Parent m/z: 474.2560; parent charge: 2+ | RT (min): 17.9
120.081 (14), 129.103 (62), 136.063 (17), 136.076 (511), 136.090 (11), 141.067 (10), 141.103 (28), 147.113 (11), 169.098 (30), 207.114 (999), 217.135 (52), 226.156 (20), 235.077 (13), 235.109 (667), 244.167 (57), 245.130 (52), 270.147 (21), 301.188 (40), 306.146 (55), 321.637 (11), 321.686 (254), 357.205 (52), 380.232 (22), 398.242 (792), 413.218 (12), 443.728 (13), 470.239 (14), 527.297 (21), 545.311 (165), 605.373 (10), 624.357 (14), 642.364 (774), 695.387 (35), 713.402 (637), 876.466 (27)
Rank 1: AYAPFPGPK
ID confidence: 0.99
Monoisotopic mass: 946.4913 Da; Error: +6.5 ppm; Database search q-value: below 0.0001; Species: Acididesulfobacillus acetoxydans
Peak assignments: 147.113 -> y1, 244.167 -> y2, 301.188 -> y3, 398.242 -> y4, 545.311 -> y5, 642.364 -> y6, 321.686 -> y6^2+, 713.402 -> y7, 357.205 -> y7^2+, 876.466 -> y8, 235.109 -> b2, 306.146 -> b3, 129.103 -> y1-H2O, 226.156 -> y2-H2O, 380.232 -> y4-H2O, 207.114 -> a2, 141.103 -> int AP-CO, 169.098 -> int AP, 217.135 -> int PF-CO, 245.130 -> int PF, 413.218 -> int APFP, 120.081 -> Imm-F, 136.076 -> Imm-Y

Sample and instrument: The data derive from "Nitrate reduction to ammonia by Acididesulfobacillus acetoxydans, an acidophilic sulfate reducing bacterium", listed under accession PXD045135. Sample: Acididesulfobacillus acetoxydans. Sample details: strain: DSM 29876; material: cells; medium: anoxic basal medium with glycerol and yeast extract; time: mid-exponential phase; treatment: sulfate as electron acceptor (20 mM sulfate). Cleavage enzyme: trypsin. Spectra were recorded on Orbitrap Exploris 480 using HCD fragmentation.